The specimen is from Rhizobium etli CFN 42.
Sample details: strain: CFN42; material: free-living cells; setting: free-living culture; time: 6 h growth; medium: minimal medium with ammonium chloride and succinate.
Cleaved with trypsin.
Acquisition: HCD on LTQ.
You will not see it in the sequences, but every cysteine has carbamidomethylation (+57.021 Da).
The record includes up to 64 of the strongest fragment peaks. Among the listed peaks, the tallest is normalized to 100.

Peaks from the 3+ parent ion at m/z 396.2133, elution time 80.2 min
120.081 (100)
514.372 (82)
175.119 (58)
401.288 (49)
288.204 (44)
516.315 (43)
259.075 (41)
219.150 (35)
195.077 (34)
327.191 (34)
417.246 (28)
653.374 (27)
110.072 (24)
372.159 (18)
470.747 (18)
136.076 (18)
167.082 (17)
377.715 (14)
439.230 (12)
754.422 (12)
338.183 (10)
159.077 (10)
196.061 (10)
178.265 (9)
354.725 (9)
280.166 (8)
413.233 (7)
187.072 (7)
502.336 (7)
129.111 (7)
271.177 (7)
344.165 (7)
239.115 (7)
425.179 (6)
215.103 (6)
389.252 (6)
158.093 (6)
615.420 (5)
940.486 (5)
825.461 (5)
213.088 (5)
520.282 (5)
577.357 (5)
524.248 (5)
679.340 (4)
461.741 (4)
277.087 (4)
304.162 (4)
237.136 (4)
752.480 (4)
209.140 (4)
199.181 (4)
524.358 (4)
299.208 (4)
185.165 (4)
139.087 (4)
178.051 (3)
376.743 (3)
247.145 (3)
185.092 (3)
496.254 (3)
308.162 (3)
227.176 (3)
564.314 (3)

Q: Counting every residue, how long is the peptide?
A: It contains 10 residues.

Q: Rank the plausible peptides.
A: FVDATHVLER (prob. 99%)

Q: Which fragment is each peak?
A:
  110.072 H immonium
  120.081 F immonium
  158.093 y1-NH3
  159.077 int(DA-CO)
  175.119 y1
  187.072 int(DA)
  209.140 int(HV-CO)
  215.103 int(VD)
  219.150 a2
  237.136 int(HV)
  239.115 int(TH)
  247.145 b2
  304.162 y2
  327.191 y5 2+
  338.183 int(THV)
  344.165 b3-H2O
  377.715 y6 2+
  413.233 y7 2+
  417.246 y3
  425.179 int(DATH)
  461.741 y8-H2O 2+
  470.747 y8 2+
  516.315 y4
  520.282 y9 2+
  653.374 y5
  754.422 y6
  825.461 y7
  940.486 y8

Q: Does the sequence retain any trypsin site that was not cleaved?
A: No, none.

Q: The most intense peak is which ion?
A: m/z 120.081 = F immonium; the immonium ion of phenylalanine.

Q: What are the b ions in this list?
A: b2.

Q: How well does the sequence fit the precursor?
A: That is an error of +3.2 ppm, since the calculated m/z is 396.2120.